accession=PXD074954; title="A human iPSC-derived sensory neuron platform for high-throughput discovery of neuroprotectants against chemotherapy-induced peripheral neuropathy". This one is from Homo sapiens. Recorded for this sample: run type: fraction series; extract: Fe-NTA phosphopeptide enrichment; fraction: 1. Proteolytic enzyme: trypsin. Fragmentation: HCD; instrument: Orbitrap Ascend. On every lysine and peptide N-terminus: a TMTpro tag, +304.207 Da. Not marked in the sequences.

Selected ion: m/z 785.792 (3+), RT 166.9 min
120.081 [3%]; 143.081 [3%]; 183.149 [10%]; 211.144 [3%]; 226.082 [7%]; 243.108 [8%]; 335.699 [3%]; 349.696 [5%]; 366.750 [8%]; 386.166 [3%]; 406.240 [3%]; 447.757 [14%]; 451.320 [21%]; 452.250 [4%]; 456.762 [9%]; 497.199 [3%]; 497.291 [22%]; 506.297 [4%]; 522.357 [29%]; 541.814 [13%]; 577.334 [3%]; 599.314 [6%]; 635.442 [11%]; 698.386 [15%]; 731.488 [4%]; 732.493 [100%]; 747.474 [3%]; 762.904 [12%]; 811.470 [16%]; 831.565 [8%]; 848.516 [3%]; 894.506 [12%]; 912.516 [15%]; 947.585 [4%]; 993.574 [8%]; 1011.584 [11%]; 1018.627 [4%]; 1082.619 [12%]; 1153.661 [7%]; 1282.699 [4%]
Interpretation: M[Oxidation]FVLTVAAENQVPLAK [firm]
Monoisotopic mass: 2354.3529 Da; Backbone bonds with an ion: 14 of 15; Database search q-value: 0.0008; Protein match: Cadherin-2 (CDH2, P19022); Organism: Homo sapiens; Measured neutral mass: 2354.354 Da; Order taken from the database: N10-Q11
Annotated peaks:
120.081 [3%] = F immonium; 143.081 [3%] = int AA; 183.149 [10%] = int PL-CO; 211.144 [3%] = int PL; 226.082 [7%] = unassigned; 243.108 [8%] = int NQ; 335.699 [3%] = unassigned; 349.696 [5%] = unassigned; 366.750 [8%] = y_4++; 386.166 [3%] = int AAEN; 406.240 [3%] = unassigned; 447.757 [14%] = unassigned; 451.320 [21%] = y_1; 452.250 [4%] = b_1; 456.762 [9%] = unassigned; 497.199 [3%] = unassigned; 497.291 [22%] = unassigned; 506.297 [4%] = unassigned; 522.357 [29%] = y_2; 541.814 [13%] = unassigned; 577.334 [3%] = unassigned; 599.314 [6%] = b_2; 635.442 [11%] = y_3; 698.386 [15%] = b_3; 731.488 [4%] = unassigned; 732.493 [100%] = y_4; 747.474 [3%] = b_4-CH4SO; 762.904 [12%] = unassigned; 811.470 [16%] = b_4; 831.565 [8%] = y_5; 848.516 [3%] = b_5-CH4SO; 894.506 [12%] = b_5-H2O; 912.516 [15%] = b_5; 947.585 [4%] = b_6-CH4SO; 993.574 [8%] = b_6-H2O; 1011.584 [11%] = b_6; 1018.627 [4%] = b_7-CH4SO; 1082.619 [12%] = b_7; 1153.661 [7%] = b_8; 1282.699 [4%] = b_9